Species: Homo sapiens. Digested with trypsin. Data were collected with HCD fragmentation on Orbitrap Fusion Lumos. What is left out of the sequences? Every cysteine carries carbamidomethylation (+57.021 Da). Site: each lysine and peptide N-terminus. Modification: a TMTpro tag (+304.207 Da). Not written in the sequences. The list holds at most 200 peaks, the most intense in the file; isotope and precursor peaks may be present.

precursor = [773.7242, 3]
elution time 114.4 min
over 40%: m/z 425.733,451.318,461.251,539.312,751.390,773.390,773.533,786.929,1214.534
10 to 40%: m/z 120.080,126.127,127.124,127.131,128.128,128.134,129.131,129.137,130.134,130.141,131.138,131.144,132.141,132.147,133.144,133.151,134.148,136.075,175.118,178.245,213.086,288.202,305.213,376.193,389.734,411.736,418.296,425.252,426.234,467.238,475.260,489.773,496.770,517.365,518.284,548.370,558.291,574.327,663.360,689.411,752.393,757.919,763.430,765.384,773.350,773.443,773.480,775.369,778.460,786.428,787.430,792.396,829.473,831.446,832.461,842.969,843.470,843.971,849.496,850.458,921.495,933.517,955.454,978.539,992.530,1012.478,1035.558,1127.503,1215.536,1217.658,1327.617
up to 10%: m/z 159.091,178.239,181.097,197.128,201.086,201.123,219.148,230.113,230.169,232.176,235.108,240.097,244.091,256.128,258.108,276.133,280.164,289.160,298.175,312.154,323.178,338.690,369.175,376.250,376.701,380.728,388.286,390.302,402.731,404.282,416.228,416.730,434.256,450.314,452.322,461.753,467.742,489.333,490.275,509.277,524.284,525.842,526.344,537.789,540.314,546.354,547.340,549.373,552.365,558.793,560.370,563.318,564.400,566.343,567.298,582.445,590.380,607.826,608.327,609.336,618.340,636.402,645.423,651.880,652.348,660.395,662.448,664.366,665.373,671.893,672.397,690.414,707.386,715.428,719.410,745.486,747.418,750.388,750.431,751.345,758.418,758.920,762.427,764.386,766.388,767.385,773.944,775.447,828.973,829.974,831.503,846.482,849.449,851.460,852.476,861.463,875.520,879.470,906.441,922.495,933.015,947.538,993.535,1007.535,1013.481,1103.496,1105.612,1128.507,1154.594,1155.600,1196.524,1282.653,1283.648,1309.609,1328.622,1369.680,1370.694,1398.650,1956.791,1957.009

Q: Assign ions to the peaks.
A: 126.127 [reporter ion]; 127.124 [reporter ion]; 127.131 [reporter ion]; 128.128 [reporter ion]; 128.134 [reporter ion]; 129.131 [reporter ion]; 129.137 [reporter ion]; 130.134 [reporter ion]; 130.141 [reporter ion]; 131.138 [reporter ion]; 131.144 [reporter ion]; 132.141 [reporter ion]; 132.147 [reporter ion]; 133.144 [reporter ion]; 133.151 [reporter ion]; 134.148 [reporter ion]; 136.075 [Imm-Y]; 159.091 [Imm-W]; 175.118 [y1]; 289.160 [y2]; 305.213 [whole tag]; 312.154 [internal PDV]; 376.193 [y3]; 376.250 [b1]; 475.260 [y4]; 539.312 [b2]; 540.314 [b2 isotope]; 574.327 [y5]; 751.390 [b4]; 752.393 [b4 isotope]; 775.369 [y6-NH3]; 792.396 [y6]; 850.458 [b5]; 851.460 [b5 isotope]; 921.495 [b6]; 922.495 [b6 isotope]; 955.454 [y7]; 992.530 [b7]; 993.535 [b7 isotope]; 1012.478 [y8]; 1013.481 [y8 isotope]; 1105.612 [b8]; 1127.503 [y9]; 1128.507 [y9 isotope]; 1196.524 [y10-H2O]; 1214.534 [y10]; 1215.536 [y10 isotope]; 1309.609 [y11-H2O]; 1327.617 [y11]; 1328.622 [y11 isotope]; 1398.650 [y12]

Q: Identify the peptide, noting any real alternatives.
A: AYPDVAALSDGYW(diox)VVSNR
Assignment confidence: 0.90

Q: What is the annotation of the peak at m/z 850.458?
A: The ion at m/z 850.458 is b5, corresponding to the first 5 residues (AYPDV), charge 1+.

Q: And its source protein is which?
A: Tripeptidyl-peptidase 1 (TPP1, O14773), residues 448 to 465.

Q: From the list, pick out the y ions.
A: y1, y2, y3, y4, y5, y6, y7, y8, y9, y10, y11 and y12.

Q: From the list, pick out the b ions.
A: b1, b2, b4, b5, b6, b7 and b8.